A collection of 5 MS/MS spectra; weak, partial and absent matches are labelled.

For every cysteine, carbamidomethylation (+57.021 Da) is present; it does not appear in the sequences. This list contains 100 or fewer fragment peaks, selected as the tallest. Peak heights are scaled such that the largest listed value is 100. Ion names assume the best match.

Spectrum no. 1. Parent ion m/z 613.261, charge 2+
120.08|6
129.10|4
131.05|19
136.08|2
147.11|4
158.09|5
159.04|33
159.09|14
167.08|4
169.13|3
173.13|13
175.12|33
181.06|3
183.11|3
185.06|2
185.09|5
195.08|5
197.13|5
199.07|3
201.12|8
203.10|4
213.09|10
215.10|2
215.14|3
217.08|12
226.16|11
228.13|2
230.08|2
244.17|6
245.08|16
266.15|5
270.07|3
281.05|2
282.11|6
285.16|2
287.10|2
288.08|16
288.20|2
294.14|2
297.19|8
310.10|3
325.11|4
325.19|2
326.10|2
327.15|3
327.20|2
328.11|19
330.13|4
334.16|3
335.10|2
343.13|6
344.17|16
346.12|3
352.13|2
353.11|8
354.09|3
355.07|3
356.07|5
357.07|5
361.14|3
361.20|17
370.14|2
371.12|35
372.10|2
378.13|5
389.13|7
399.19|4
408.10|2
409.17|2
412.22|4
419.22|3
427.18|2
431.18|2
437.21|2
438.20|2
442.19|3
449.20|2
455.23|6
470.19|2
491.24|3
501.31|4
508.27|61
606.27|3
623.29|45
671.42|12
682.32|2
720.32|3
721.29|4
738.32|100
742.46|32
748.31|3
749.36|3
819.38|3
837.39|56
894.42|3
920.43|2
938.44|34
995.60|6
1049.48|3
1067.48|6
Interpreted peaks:
120.08,imm. F
131.05,a1
158.09,y1-NH3
159.04,b1
159.09,imm. W
173.13,internal TV-CO
175.12,y1
183.11,internal TV-H2O
201.12,internal TV
215.10,internal VD
270.07,b2-H2O
288.08,b2
330.13,internal VDD
334.16,internal FW
344.17,y2-NH3
361.14,a3
361.20,y2
371.12,b3-H2O
378.13,internal DDF
389.13,b3
431.18,internal TVDD
470.19,b4-H2O
491.24,y3-NH3
508.27,y3
606.27,y4-NH3
623.29,y4
720.32,y5-H2O
721.29,y5-NH3
738.32,y5
819.38,y6-H2O
837.39,y6
920.43,y7-H2O
938.44,y7
1067.48,y8
ID: [Carbamyl]-DETVDDFWR
Confidence in the match: secure, 99%

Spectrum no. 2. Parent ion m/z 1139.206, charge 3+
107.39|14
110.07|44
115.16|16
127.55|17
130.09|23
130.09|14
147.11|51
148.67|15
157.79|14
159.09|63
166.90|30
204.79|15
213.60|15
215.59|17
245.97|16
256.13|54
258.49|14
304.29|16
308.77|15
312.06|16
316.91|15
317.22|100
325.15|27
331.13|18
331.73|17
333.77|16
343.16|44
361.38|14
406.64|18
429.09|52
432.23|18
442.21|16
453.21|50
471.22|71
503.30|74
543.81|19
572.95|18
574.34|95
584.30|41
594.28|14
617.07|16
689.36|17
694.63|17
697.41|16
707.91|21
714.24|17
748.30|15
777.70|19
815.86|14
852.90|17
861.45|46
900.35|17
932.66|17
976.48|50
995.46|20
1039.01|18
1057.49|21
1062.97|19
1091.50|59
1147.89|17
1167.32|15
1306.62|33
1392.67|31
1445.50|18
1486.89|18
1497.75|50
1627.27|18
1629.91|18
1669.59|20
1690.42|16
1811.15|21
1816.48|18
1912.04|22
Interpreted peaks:
110.07,imm. H
130.09,y1-NH3
147.11,y1
159.09,imm. W
317.22,y3
503.30,y4
574.34,y5
594.28,y11-NH3^2
689.36,y6
861.45,y8
976.48,y9
1091.50,y10
1392.67,y13
ID: [Carbamyl]-NLSQILSDREEIAHN[Deamidated]MQSTLDDATDAWGIK
Confidence in the match: uncertain, 40%
Competing matches: [Carbamyl]-NLSQILSDREEIAHNMQ[Deamidated]STLDDATDAWGIK, outside chance, 20%; [Carbamyl]-NLSQ[Deamidated]ILSDREEIAHNMQSTLDDATDAWGIK, outside chance, 15%; [Carbamyl]-N[Deamidated]LSQILSDREEIAHNMQSTLDDATDAWGIK, outside chance, 5%

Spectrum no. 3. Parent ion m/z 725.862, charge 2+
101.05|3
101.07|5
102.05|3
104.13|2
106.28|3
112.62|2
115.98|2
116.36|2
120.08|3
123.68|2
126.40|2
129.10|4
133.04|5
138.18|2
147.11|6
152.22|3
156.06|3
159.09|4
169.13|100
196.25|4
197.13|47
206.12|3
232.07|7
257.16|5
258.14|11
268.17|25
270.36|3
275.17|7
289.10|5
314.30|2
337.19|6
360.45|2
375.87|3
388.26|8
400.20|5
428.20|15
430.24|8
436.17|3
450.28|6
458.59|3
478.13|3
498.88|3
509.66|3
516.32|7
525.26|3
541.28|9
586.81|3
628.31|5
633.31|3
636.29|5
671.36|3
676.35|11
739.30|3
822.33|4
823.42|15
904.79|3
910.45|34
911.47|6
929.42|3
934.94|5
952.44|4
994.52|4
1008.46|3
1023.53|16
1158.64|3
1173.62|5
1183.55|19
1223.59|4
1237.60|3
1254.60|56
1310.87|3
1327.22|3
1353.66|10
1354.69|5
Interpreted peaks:
101.07,imm. Q
120.08,imm. F
129.10,y1-H2O
133.04,imm. C(cam)
147.11,y1
169.13,a2
197.13,b2
232.07,internal AC
257.16,y2-H2O
258.14,y2-NH3
268.17,b3
275.17,y2
289.10,internal CQ
388.26,y3
400.20,a4
428.20,b4
436.17,internal FCQ
516.32,y4
541.28,b5
628.31,b6
676.35,y5
823.42,y6
910.45,y7
1023.53,y8
1183.55,y9
1254.60,y10
1353.66,y11
ID: PVACLSFCQLQK
Confidence in the match: secure, 99%

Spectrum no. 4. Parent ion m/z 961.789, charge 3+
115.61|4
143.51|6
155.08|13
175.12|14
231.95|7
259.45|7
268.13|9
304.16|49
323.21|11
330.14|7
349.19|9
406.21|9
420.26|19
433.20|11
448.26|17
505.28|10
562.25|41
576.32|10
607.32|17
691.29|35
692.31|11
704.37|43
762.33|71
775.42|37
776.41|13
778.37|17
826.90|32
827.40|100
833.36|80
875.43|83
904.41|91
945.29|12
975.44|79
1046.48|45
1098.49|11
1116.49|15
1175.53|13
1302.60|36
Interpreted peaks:
155.08,b2-H2O
175.12,y1
304.16,y2
349.19,internal PPPG
433.20,y3
448.26,internal PPPGV
505.28,internal PPPGVG
562.25,y4
691.29,y5
762.33,y6
778.37,y16^2
826.90,y17^2
827.40,y17^2 isotope
833.36,y7
875.43,y18^2
904.41,y8
975.44,y9
1046.48,y10
1302.60,y13
ID: ATASGASDLSGSGAPPPGVGAQAAAAAEEEER as its M+1 isotope
Confidence in the match: probable, 90%

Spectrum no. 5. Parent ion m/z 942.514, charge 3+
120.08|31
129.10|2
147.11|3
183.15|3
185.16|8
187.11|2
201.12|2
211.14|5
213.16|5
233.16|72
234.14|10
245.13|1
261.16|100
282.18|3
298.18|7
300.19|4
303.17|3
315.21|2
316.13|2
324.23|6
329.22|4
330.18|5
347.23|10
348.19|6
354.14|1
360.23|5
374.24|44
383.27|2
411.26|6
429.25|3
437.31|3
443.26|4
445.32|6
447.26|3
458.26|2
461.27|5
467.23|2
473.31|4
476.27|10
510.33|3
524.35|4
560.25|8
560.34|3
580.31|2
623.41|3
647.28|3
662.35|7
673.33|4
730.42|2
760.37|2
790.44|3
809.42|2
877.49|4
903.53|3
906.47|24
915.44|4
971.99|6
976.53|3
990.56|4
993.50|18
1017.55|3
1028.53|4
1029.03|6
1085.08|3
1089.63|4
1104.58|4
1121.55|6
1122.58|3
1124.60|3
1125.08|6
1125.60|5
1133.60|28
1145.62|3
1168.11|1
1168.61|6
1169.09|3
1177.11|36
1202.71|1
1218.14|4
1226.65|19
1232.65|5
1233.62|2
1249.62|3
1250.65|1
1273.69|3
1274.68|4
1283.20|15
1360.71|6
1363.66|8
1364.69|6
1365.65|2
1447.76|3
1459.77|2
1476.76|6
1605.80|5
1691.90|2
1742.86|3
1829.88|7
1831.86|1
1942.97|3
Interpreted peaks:
120.08,imm. F
129.10,y1-H2O
147.11,y1
183.15,internal PL-CO
185.16,internal LV-CO
187.11,internal VS
201.12,internal IS
211.14,internal PL
213.16,internal LV
233.16,a2
234.14,y2
245.13,internal PF
261.16,b2
282.18,internal LVS-H2O
298.18,internal SPL
300.19,internal LVS
316.13,internal WE
324.23,internal PLI
329.22,y3-H2O
347.23,y3
354.14,internal SHE
360.23,internal FLV
374.24,b3
411.26,internal SPLI
437.31,internal PLII
445.32,a4
447.26,internal FLVS
458.26,y4-H2O
467.23,internal ISHE
473.31,b4
476.27,y4
524.35,internal PLIIS
560.25,internal PFWE
560.34,b5
662.35,y5
673.33,y11-H2O^2
760.37,internal PFWEIS
809.42,y6
906.47,y7
915.44,y15^2
971.99,y16^2
993.50,y8
1028.53,y17^2
1029.03,y17^2 isotope
1085.08,y18^2
1121.55,y9
1124.60,y19-H2O^2
1125.08,y19-NH3^2
1133.60,y19^2
1168.11,y20-H2O^2
1168.61,y20-NH3^2
1177.11,y20^2
1218.14,y21-NH3^2
1226.65,y21^2
1249.62,y10
1274.68,y22-NH3^2
1283.20,y22^2
1363.66,y11
1476.76,y12
1605.80,y13
1742.86,y14
1829.88,y15
1942.97,y16
ID: LFLVSPLIISHEINQQSPFWEISK
Confidence in the match: secure, 99%

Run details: Sample source (organism): Homo sapiens. Protease for the digest: trypsin. The data were collected using HCD fragmentation.